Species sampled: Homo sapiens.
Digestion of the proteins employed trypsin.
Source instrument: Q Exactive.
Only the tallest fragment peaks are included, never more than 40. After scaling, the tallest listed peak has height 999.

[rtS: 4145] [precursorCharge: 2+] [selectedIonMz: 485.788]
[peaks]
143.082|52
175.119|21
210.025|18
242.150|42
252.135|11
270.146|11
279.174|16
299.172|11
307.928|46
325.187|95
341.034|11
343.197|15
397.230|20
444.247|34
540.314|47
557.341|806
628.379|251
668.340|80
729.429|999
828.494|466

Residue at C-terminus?
Arginine, R.

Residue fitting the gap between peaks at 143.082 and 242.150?
The step is 99.068; valine (V) has residue mass 99.068 and matches it.

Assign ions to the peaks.
175.119 y1, 557.341 y5, 279.174 y5²⁺, 628.379 y6, 729.429 y7, 828.494 y8, 143.082 b1, 242.150 b2, 343.197 b3, 540.314 y5-NH3, 325.187 b3-H2O, 252.135 int(TAP-H2O), 270.146 int(TAP)

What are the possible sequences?
(carb)-VVTAPATIR
P(correct): 0.85
Close rivals: none of these (0.15)

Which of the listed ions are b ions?
b1, b2 and b3.